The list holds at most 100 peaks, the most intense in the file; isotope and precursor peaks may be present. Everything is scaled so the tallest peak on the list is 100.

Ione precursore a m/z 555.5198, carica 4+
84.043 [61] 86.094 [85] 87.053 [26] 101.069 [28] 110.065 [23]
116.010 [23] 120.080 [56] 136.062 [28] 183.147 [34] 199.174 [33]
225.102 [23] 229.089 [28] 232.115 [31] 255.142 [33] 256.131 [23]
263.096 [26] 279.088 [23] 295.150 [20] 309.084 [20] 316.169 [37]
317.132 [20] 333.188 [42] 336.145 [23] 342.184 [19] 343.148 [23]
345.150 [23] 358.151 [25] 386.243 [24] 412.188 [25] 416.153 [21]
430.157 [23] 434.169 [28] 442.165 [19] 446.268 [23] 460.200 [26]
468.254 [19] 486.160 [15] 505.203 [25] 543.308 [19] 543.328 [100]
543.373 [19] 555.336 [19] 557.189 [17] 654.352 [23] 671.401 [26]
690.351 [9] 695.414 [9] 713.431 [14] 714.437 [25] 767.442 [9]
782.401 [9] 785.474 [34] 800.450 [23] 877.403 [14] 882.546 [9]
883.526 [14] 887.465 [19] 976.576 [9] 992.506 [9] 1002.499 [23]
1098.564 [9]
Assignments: 333.188 y3, 446.268 y4, 543.328 y5, 887.465 y8, 434.169 b4, 505.203 b5, 877.403 b8, 316.169 y3-NH3, 654.352 y6-NH3, 782.401 y7-H2O, 416.153 b4-H2O, 86.094 Imm-L/I, 120.080 Imm-F
Top candidate: FDGNAC(+57.02)VILNNNSEQPIGTR
Confidence: 90%
Alternatives: nothing close
Molecular formula: C92H147N29O33S
Error: +2.9 ppm
Cleavages seen: 7 of 19
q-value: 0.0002
From protein: Large ribosomal subunit protein uL14 (rplN, A6TEW2)
Position in protein: 79-98
Taxon: Klebsiella pneumoniae
Observed mass: 2218.050 Da
Residues whose order the peaks leave open: F1-N4, C6-I8, L9-N12, S13-Q15, G18-R20

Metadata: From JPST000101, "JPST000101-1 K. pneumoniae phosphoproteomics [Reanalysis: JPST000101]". The sample is from Klebsiella pneumoniae. Sample conditions: extract: phosphopeptide enrichment. The protease used was trypsin. The measurements were made on TripleTOF 5600.